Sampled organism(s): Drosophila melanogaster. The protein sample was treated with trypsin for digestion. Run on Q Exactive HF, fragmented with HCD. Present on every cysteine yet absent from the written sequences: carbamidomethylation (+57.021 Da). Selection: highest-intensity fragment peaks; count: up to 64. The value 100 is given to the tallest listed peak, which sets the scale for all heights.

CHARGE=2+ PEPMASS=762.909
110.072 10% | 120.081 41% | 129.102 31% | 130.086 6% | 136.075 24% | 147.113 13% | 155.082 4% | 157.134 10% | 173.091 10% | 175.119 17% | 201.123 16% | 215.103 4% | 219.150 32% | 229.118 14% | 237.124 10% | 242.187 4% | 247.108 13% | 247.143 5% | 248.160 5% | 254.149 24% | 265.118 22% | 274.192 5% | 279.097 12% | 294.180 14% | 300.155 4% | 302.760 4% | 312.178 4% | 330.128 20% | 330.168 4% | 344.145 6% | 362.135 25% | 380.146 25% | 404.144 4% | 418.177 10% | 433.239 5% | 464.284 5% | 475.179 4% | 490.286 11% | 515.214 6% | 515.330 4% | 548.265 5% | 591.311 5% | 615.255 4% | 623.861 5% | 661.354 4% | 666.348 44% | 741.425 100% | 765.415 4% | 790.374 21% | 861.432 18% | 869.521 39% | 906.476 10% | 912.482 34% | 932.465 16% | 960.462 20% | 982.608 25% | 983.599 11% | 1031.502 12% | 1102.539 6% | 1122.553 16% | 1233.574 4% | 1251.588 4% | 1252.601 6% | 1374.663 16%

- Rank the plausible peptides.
  * YDTYLKPEQVLR - 0.99

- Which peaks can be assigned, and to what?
  y6 at 741.43 | y7 at 869.52 | b3 at 380.15 | y8 at 982.61 | b3-H2O at 362.14 | imm(Y) at 136.08 | y1 at 175.12 | b2 at 279.10 | y10 2+ at 623.86 | y4 at 515.33